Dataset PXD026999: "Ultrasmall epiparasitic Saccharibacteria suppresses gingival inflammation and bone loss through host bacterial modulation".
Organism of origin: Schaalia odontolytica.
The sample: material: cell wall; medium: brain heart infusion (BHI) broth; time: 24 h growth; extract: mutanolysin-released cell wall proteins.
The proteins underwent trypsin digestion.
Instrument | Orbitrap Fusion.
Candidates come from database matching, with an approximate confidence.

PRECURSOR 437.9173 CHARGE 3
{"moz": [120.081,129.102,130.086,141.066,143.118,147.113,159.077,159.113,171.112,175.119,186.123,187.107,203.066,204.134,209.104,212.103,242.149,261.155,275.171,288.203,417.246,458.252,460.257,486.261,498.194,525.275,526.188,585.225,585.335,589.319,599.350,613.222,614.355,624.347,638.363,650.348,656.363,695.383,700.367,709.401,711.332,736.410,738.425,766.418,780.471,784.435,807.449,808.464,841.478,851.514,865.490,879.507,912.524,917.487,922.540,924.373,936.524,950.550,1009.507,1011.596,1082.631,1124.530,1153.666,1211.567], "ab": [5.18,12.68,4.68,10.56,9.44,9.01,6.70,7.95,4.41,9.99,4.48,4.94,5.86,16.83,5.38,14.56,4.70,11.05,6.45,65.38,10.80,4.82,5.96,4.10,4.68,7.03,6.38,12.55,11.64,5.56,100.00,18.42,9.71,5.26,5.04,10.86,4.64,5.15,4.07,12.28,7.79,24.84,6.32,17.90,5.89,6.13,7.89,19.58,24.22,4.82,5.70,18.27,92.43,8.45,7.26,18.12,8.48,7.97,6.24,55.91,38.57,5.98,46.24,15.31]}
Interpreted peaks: {"y1 +K": 147.113, "y2 +G": 204.134, "y3 +A": 275.171, "y6 +PEL": 614.355, "y9 +AAR": 912.524, "y10 +V": 1011.596, "y11 +A": 1082.631, "y12 +A": 1153.666, "b2 +GT": 159.077, "y1-H2O": 129.102, "y1-NH3": 130.086, "y2-H2O": 186.123, "y2-NH3": 187.107, "b2-H2O": 141.066, "b3-H2O": 212.103, "int(AAV)": 242.149}
Best hit: GTAAVAARPELAGK (confidence 99%)
Molecular formula: C56H98N18O18
Calculated mass: 1310.7306 Da
Explained intensity: 36%
Cleavages seen: 8 of 13
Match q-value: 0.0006
Neutral mass: 1310.730 Da
Peptide ends: one end was not made by the enzyme
Stretches of unproven order: G1-T2, A6-R8, P9-L11